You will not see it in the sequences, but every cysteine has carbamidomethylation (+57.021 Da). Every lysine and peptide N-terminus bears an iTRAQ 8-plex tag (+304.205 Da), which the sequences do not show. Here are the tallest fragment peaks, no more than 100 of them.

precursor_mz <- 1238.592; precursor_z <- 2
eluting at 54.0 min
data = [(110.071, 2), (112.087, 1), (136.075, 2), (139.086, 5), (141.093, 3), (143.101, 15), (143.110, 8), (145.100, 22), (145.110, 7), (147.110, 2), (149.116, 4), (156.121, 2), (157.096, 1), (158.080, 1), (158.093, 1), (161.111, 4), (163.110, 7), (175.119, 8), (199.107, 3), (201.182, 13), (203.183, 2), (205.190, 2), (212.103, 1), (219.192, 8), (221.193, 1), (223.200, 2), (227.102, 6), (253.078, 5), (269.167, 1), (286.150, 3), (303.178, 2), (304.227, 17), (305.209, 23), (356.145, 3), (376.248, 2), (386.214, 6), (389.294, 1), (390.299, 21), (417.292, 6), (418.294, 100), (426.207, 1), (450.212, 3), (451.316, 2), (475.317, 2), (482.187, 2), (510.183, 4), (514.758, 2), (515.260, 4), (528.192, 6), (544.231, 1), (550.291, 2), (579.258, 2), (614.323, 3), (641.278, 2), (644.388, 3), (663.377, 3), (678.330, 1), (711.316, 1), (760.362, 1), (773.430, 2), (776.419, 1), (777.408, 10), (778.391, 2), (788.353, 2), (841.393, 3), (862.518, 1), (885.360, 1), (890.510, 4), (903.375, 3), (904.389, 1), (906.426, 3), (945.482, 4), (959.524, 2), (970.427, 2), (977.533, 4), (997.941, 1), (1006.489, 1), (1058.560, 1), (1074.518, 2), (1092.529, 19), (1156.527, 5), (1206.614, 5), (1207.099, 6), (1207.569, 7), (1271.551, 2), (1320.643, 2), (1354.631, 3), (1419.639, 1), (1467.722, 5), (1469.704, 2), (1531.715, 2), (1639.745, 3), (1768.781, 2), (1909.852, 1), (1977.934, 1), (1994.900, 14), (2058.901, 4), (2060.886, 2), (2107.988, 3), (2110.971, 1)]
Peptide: LPEEGDLFDSVEYVEM[+15.9949]QR - 0.99
Elemental formula: C101[13C]7H166N25[15N]O38S | Bond coverage: 14 of 17 | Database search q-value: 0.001 | From protein: Putative E1b-55kD-associated protein (C7M84_014819, A0A3R7SMF4) | Order taken from the database: P2-E3, G5-D6, S10-V11
Assignments: 175.119 y1 | 303.178 y2 | 450.212 y3 | 579.258 y4 | 678.330 y5 | 841.393 y6 | 970.427 y7 | 1156.527 y9 | 1271.551 y10 | 1531.715 y12 | 2058.901 y17 | 418.294 b1 | 644.388 b3 | 773.430 b4 | 945.482 b6 | 1058.560 b7 | 1320.643 b9 | 158.093 y1-NH3 | 286.150 y2-NH3 | 386.214 y3-CH4SO | 515.260 y4-CH4SO | 614.323 y5-CH4SO | 906.426 y7-CH4SO | 1092.529 y9-CH4SO | 1354.631 y11-CH4SO | 1994.900 y17-CH4SO | 390.299 a1 | 356.145 internal-PEE | 528.192 internal-PEEGD | 641.278 internal-PEEGDL | 112.087 imm(R-NH3) | 136.075 imm(Y)

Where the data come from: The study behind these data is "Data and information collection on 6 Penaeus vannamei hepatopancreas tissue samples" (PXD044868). In terms of species, the sample is from Penaeus vannamei. Recorded for this sample: material: hepatopancreas; treatment: white spot syndrome virus infection; time: 12 h post infection. enzyme=trypsin. Source instrument: Q Exactive HF.